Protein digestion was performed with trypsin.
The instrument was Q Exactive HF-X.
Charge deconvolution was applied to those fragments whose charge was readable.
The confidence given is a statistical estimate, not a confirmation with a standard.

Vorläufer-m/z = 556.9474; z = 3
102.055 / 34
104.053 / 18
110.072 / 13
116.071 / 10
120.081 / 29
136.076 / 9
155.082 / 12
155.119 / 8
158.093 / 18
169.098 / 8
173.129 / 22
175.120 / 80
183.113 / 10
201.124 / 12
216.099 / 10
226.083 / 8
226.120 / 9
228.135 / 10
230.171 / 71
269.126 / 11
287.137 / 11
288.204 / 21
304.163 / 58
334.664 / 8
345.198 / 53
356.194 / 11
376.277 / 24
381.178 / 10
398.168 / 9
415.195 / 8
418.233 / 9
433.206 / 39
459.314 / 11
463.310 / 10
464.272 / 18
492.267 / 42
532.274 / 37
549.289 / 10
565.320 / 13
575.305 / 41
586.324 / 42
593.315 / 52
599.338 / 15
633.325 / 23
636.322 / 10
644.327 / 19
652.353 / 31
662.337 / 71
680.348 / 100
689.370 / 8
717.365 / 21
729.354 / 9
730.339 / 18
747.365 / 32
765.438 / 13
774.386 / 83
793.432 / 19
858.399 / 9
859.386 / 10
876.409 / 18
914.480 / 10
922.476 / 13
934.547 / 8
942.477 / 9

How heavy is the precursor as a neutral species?
Multiplying (m/z − 1.00728) by 3 gives a neutral mass of 1667.820 Da.

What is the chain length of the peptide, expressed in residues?
12 amino acid residues.

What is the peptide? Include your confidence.
1. [TMT6plex]-DFTSLENTVEER, near certain

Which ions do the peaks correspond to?
102.055 = Imm-E; 120.081 = Imm-F; 158.093 = y1-NH3; 173.129 = int(SL-CO); 175.120 = y1; 183.113 = int(SL-H2O); 201.124 = int(SL); 216.099 = int(NT); 230.171 = tag ion; 287.137 = y2-NH3; 304.163 = y2; 345.198 = b1; 415.195 = y3-H2O; 433.206 = y3; 464.272 = a2; 492.267 = b2; 532.274 = y4; 565.320 = a3; 575.305 = b3-H2O; 593.315 = b3; 633.325 = y5; 652.353 = a4; 662.337 = b4-H2O; 680.348 = b4; 729.354 = y6-H2O; 730.339 = y6-NH3; 747.365 = y6; 765.438 = a5; 793.432 = b5; 858.399 = y7-H2O; 859.386 = y7-NH3; 876.409 = y7; 922.476 = b6

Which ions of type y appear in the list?
y1, y2, y3, y4, y5, y6 and y7.